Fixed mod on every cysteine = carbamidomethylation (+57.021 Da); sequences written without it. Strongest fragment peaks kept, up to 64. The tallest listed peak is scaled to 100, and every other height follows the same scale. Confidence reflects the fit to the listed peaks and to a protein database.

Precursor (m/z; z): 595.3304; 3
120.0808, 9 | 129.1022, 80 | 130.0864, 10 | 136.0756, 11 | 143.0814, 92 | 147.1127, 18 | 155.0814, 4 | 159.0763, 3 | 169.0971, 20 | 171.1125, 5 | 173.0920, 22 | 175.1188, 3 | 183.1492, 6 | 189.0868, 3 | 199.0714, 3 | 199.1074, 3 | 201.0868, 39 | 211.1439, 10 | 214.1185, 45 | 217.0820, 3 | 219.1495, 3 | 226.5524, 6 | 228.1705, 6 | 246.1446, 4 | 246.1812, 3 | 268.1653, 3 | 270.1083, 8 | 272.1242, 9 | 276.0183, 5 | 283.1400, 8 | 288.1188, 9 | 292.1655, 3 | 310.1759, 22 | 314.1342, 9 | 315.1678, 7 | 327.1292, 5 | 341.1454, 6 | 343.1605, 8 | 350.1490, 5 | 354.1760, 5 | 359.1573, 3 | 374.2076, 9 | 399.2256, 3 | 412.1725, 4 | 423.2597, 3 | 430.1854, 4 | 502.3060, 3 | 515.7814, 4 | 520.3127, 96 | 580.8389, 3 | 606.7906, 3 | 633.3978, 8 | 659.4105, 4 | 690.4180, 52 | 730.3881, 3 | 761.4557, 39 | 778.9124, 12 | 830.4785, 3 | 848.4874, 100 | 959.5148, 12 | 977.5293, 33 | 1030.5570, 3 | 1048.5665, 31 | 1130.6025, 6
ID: VKPTDINEDIAKDVVK (confidence 0.90)
Chemical formula: C78H134N20O27
Theoretical neutral mass: 1782.9727 Da
Share of listed intensity explained: 16%
Taxon: Fervidobacterium pennivorans
Measured neutral mass: 1782.969 Da
Annotated peaks: 129.1022: y1-H2O | 130.0864: y1-NH3 | 147.1127: y1 | 211.1439: b2-NH3 | 228.1705: b2 | 246.1812: y2 | 659.4105: y6 | 730.3881: y13++ | 778.9124: y14++ | 1130.6025: y10
Apparently also in the isolation window: AAAESAGLPLYK (2+), giving 143.0814: b2 | 214.1185: b3 | 310.1759: y2 | 343.1605: b4 | 423.2597: y3 | 520.3127: y4 | 633.3978: y5 | 690.4180: y6 | 761.4557: y7 | 848.4874: y8 | 977.5293: y9 | 1048.5665: y10

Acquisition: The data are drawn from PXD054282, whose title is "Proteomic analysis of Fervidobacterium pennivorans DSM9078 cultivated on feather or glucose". Sample from Fervidobacterium pennivorans DSM 9078. Experimental condition: strain: DSM 9078; genome: CP003260. The digest was prepared with trypsin. The peptides were measured on Orbitrap Exploris 480.